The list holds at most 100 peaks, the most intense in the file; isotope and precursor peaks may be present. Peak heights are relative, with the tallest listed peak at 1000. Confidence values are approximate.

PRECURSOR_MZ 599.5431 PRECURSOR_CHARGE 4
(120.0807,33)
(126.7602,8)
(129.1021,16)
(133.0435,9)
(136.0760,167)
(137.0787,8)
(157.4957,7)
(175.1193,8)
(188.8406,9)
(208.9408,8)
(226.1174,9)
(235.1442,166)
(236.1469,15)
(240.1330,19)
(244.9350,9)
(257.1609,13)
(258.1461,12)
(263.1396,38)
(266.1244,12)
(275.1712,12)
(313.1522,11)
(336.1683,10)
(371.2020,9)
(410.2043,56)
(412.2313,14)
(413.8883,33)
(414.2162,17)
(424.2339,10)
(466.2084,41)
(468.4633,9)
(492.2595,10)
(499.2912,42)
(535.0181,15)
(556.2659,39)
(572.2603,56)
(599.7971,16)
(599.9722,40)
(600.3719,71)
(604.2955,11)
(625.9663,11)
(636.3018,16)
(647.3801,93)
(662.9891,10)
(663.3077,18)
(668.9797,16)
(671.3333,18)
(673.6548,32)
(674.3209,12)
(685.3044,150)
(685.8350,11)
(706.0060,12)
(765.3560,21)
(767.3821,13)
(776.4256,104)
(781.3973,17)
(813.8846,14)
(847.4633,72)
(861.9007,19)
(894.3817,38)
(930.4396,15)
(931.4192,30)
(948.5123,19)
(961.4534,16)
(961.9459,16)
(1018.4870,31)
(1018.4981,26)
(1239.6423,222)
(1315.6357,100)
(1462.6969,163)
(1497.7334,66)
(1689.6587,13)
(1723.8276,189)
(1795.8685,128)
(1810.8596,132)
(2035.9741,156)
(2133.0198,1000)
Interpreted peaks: 120.0807 [F immonium], 129.1021 [y1-H2O+], 133.0435 [C(cam) immonium], 136.0760 [Y immonium], 137.0787 [Y immonium isotope], 226.1174 [internal PQ], 235.1442 [a2+], 236.1469 [a2+ isotope], 257.1609 [y2-H2O+], 258.1461 [y2-NH3+], 263.1396 [b2+], 266.1244 [internal HQ], 275.1712 [y2+], 313.1522 [internal PQS], 336.1683 [y5++], 410.2043 [internal PPQS], 412.2313 [y3+], 413.8883 [y10+++], 572.2603 [y4+], 604.2955 [y15+++], 636.3018 [internal PPQSPE], 671.3333 [y5+], 813.8846 [y13++], 961.4534 [y16-NH3++], 1018.4870 [y17++], 1239.6423 [y10+], 1497.7334 [y12+], 1723.8276 [y14+], 1810.8596 [y15+], 2035.9741 [y17+], 2133.0198 [y18+]
Suggested sequence: VYPPQSPEEEPRPAFVC[Carbamidomethyl]HQK
Confidence in the match: 0.99
Elemental formula: C107H159N29O32S
Precursor mass error: +0.3 ppm
Matched intensity: 62%
Precursor neutral mass: 2394.143 Da

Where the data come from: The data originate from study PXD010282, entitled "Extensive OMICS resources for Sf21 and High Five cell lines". Species in the dataset: Spodoptera frugiperda and Trichoplusia ni. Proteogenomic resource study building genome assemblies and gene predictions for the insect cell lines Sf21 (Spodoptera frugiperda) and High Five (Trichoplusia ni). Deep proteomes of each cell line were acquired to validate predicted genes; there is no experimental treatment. The proteins underwent trypsin digestion. These are deconvoluted peaks, so an ion of higher charge, the precursor included, can appear at its 1+ m/z.